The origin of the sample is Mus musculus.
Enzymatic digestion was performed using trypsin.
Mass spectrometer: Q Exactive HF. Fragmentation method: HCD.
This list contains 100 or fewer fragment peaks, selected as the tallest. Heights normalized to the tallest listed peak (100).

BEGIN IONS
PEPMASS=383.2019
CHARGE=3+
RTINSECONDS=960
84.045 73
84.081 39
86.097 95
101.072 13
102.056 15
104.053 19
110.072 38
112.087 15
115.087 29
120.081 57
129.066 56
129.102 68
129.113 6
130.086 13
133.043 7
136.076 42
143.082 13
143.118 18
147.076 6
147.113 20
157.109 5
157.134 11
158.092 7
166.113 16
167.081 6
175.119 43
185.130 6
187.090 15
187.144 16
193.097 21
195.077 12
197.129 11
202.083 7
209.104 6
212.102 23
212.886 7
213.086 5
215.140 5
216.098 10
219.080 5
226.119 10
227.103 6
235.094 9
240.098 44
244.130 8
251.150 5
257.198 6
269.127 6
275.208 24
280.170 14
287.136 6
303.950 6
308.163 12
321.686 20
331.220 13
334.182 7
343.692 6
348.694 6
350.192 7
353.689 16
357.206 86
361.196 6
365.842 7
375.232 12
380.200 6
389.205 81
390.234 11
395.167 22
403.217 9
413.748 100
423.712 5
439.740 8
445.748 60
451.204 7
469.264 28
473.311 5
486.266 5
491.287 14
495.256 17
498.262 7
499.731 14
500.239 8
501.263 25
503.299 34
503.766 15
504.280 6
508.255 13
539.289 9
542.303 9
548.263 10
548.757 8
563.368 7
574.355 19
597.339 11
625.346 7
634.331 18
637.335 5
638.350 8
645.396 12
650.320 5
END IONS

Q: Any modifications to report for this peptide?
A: Yes; oxidation on M5.

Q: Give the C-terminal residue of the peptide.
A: Arginine, written R.

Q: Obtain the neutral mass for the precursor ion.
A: 1146.584 Da, i.e. (m/z − 1.00728) × 3.

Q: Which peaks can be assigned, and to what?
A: 413.748 [y7-CH4SO++], 86.097 [L/I immonium], 357.206 [y6-CH4SO++], 389.205 [y6++], 84.045 [E-H2O immonium], 445.748 [y7++], 240.098 [b2-H2O+], 175.119 [y1+], 501.263 [y8-NH3++], 321.686 [y5-CH4SO++], 104.053 [M immonium], 353.689 [y5++], 166.113 [y2++], 112.087 [R-NH3 immonium], 102.056 [a1+], 280.170 [y4++], 101.072 [Q immonium], 331.220 [y2+], 542.303 [y4-NH3+], 158.092 [y1-NH3+], 380.200 [y6-H2O++], 129.113 [R immonium], 157.109 [y1-H2O+]

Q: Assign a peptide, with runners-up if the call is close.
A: EQLAM[Oxidation]VERR, probability 99%

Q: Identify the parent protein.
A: Myosin-2 (Myh2, G3UW82), residues 1676 to 1684; the same sequence is also encoded elsewhere (other genes: 2).

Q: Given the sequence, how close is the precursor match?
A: Error +2.0 ppm vs. calculated m/z 383.2011.

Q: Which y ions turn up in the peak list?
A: y1, y2, y4, y5, y6 and y7.